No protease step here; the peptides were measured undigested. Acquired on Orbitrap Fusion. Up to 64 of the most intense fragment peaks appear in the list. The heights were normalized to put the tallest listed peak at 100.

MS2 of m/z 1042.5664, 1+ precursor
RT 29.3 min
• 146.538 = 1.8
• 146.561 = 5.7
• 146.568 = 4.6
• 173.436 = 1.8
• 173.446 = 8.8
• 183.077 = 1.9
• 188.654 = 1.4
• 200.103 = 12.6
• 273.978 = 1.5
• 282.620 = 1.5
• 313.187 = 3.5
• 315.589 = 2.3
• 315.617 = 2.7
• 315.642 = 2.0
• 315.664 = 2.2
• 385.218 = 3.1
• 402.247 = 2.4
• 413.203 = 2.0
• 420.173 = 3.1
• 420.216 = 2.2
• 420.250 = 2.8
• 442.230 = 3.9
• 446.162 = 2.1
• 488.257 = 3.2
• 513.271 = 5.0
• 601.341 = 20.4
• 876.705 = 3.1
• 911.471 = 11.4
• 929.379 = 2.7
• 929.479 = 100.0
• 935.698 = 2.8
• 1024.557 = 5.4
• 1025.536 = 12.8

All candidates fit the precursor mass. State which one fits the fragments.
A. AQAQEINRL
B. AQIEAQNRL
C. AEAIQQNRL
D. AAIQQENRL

It's B: AQIEAQNRL. Matched b and y ion counts: 3 for A, 7 for B, 3 for C and 2 for D.

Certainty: firm
Fragment assignments:
ion	m/z
y3	402.247
y5	601.341
b2	200.103
b3	313.187
b4	442.230
b5	513.271
b8	911.471
p-H2O	1024.557
p-NH3	1025.536